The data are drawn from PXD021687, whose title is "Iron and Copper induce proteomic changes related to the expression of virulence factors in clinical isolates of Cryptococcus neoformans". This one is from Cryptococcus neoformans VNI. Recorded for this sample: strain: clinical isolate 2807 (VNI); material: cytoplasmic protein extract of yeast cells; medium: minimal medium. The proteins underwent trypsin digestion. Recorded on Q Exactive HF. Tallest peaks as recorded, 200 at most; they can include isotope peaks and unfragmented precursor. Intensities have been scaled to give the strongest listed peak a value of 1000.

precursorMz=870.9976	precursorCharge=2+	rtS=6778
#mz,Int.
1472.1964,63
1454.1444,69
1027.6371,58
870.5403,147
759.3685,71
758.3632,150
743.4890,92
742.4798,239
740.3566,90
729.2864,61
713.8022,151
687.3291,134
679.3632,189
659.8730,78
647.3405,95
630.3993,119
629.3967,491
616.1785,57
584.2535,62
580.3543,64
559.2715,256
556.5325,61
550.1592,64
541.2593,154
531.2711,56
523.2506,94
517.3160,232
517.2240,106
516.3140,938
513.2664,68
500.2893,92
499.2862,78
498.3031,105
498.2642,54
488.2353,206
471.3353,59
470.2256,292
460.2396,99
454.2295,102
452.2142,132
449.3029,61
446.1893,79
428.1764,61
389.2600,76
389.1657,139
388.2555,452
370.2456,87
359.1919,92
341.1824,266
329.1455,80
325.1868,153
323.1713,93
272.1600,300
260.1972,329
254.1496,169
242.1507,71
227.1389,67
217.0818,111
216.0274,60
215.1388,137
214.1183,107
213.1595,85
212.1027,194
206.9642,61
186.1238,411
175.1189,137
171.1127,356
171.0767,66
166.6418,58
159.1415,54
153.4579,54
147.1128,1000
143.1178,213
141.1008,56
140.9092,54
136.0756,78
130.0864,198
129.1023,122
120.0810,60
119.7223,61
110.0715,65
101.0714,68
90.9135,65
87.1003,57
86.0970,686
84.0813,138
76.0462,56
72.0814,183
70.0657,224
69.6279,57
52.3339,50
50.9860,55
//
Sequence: GITSEAQALQLIQQIK
Estimated confidence: 0.99
Mods: none
Chemical formula: C76H133N21O25
Theoretical neutral mass: 1739.9781 Da
Matched intensity: 65%
Bond coverage: 13 of 15
Protein: VWFA domain-containing protein (CNAG_02585, J9VI43)
Position in protein: 320-335
Measured neutral mass: 1739.981 Da
Peptide ends: one end was not made by the enzyme
Marked peaks: y1 (147.1128) | y2 (260.1972) | y3 (388.2555) | y4 (516.3140) | y5 (629.3967) | y6 (742.4798) | b2 (171.1127) | b3 (272.1600) | b4 (359.1919) | b5 (488.2353) | b6 (559.2715) | b7 (687.3291) | b8 (758.3632) | y1-H2O (129.1023) | y1-NH3 (130.0864) | y3-H2O (370.2456) | y4-H2O (498.3031) | y4-NH3 (499.2862) | b3-H2O (254.1496) | b4-H2O (341.1824) | b5-H2O (470.2256) | b6-H2O (541.2593) | b8-H2O (740.3566) | a2 (143.1178) | a5 (460.2396) | IT internal (215.1388) | SE internal (217.0818) | LQ internal (242.1507) | EAQ internal (329.1455) | TSEA internal (389.1657) | imm(K-NH3) (84.0813) | imm(L/I) (86.0970) | imm(Q) (101.0714) | imm(L/I) iso1 (87.1003) | y3 iso1 (389.2600) | y4 iso1 (517.3160) | y5 iso1 (630.3993) | y6 iso1 (743.4890) | b8 iso1 (759.3685)